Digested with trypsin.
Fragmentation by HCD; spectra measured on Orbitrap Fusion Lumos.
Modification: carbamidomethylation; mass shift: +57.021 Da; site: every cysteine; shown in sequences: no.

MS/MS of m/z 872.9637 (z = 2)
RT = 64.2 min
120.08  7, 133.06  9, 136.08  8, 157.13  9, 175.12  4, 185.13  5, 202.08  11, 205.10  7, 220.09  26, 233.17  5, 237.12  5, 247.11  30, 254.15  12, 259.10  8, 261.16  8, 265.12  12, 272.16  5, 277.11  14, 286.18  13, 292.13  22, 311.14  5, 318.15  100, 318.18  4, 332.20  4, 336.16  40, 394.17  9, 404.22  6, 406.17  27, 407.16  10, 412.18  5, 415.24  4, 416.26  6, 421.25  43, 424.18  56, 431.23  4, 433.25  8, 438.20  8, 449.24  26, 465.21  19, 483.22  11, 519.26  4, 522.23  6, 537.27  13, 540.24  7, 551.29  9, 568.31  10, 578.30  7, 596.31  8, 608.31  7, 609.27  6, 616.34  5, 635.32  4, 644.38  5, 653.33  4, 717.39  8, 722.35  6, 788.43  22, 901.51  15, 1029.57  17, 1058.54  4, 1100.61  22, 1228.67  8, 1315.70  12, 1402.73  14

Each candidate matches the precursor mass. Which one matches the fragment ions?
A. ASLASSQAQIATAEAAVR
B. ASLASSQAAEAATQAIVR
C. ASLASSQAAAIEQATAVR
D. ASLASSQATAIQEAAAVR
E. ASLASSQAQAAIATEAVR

It is A, ASLASSQAQIATAEAAVR. Matched b and y ions per candidate: 12 for A, 7 for B, 7 for C, 9 for D and 8 for E.

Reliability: near certain, 99%
Labelled peaks: y1 = 175.12 | y4 = 416.26 | y6 = 616.34 | y7 = 717.39 | y8 = 788.43 | y9 = 901.51 | y10 = 1029.57 | y11 = 1100.61 | y12 = 1228.67 | y13 = 1315.70 | y14 = 1402.73 | b3 = 272.16 | b3-H2O = 254.15